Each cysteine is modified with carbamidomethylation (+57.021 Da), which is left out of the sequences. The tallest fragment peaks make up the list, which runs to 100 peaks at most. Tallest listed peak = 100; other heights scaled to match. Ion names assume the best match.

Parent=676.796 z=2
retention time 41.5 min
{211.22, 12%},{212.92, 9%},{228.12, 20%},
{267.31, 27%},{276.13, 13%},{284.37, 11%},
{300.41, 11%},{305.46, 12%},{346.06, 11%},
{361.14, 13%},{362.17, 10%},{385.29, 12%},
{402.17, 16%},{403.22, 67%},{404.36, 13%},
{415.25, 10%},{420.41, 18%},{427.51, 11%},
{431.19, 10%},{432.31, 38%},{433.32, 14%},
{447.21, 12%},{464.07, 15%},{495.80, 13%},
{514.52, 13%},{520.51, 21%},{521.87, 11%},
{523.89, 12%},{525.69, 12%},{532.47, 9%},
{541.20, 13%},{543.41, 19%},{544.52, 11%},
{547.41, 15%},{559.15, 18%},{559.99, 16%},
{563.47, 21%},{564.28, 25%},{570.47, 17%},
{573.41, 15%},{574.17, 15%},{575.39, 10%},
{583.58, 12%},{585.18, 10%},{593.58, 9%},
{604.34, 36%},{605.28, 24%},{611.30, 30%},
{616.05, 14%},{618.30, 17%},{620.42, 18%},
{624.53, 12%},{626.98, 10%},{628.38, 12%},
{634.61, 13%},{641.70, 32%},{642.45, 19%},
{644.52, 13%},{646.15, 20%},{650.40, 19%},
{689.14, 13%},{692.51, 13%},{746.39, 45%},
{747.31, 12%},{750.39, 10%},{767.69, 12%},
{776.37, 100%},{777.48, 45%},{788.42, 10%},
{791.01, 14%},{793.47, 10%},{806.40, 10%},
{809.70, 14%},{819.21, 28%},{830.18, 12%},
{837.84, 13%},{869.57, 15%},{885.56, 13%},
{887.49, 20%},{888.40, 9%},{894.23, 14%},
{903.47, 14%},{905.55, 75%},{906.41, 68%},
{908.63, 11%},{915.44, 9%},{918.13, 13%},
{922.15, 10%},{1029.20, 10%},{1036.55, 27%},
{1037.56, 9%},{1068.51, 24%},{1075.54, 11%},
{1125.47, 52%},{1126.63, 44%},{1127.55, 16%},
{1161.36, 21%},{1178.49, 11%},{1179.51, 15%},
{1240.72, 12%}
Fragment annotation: 211.22 = b2-17; 228.12 = b2; 361.14 = y2; 415.25 = y3-17; 431.19 = b4-17; 432.31 = y3; 433.32 = y3 13C; 547.41 = y4; 563.47 = y10^2; 604.34 = y5; 620.42 = y11^2; 776.37 = y7; 777.48 = y7 13C; 788.42 = b8-18; 806.40 = b8; 905.55 = y8; 1068.51 = y9; 1125.47 = y10; 1126.63 = y10 13C; 1178.49 = b11
Suggested sequence: LNGYEDGGDAWR
Confidence in the match: near certain, 99%
Modified residues: none
Molecular formula: C58H81N17O21
Matched intensity: 31%
Observed mass: 1351.577 Da

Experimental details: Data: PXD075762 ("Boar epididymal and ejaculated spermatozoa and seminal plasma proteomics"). Taxon: Sus scrofa domesticus. The protease used was trypsin. Instrument: LTQ Orbitrap Velos, CID. MS2 resolution: low (0.5 m/z tolerance).